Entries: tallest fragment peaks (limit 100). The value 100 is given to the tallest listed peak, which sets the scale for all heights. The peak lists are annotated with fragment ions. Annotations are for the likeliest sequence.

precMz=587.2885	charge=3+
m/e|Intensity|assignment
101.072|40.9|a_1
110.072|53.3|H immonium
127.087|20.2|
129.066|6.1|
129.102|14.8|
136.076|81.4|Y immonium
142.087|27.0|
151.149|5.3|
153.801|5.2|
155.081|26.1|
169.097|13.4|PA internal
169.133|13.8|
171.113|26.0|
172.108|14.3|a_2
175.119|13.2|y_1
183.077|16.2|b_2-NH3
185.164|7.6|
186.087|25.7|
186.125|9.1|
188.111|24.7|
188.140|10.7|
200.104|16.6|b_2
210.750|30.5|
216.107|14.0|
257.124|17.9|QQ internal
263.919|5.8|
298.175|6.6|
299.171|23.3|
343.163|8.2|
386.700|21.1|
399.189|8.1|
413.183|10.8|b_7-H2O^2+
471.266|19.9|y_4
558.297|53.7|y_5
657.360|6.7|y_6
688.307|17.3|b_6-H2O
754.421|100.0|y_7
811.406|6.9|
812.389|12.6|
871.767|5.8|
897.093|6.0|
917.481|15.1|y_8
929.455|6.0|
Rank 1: QASYQQHYPVSPAQR - near certain
PTMs: none; Chemical formula: C77H114N24O24; Explained intensity: 57%; Source protein: Surfactin synthase subunit 2 (srfAB, Q04747); Organism: Bacillus subtilis; Neutral mass: 1758.844 Da

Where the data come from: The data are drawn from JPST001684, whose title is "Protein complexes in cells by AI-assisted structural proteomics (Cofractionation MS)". Species sampled: Bacillus subtilis subsp. subtilis str. 168. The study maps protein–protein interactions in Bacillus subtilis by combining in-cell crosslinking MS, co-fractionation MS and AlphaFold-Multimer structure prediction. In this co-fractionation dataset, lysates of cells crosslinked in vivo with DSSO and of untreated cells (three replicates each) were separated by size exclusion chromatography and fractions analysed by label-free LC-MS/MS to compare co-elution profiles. Sample details: strain: 168. enzyme=trypsin. Acquisition was done on Q Exactive.